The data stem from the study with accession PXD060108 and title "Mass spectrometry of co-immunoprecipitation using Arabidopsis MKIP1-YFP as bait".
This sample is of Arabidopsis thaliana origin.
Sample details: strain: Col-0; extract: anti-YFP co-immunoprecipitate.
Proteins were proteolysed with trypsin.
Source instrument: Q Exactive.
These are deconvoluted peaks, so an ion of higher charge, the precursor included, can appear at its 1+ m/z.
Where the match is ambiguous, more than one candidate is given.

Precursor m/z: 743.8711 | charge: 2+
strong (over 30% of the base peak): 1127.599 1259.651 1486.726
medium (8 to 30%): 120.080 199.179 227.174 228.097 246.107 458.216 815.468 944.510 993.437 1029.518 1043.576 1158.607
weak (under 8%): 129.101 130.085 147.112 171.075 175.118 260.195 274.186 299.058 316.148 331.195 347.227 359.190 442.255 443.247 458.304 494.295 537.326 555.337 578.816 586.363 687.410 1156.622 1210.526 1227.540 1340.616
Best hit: (ac)-MQRPPPEDFSLK
Confidence in the match: 0.90
Formula: C66H103N17O20S; Error: -0.6 ppm; Bonds covered: 5 of 11; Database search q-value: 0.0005; Order not shown by the fragments: M1-R3, P4-D8
Interpreted peaks: [(120.080, "imm(F)"), (129.101, "y(1)-H2O+"), (130.085, "y(1)-NH3+"), (147.112, "y(1)+"), (260.195, "y(2)+"), (347.227, "y(3)+"), (458.216, "b(3)+"), (494.295, "y(4)+"), (993.437, "b(8)+"), (1029.518, "y(9)+"), (1227.540, "b(10)+"), (1340.616, "b(11)+"), (1486.726, "p+")]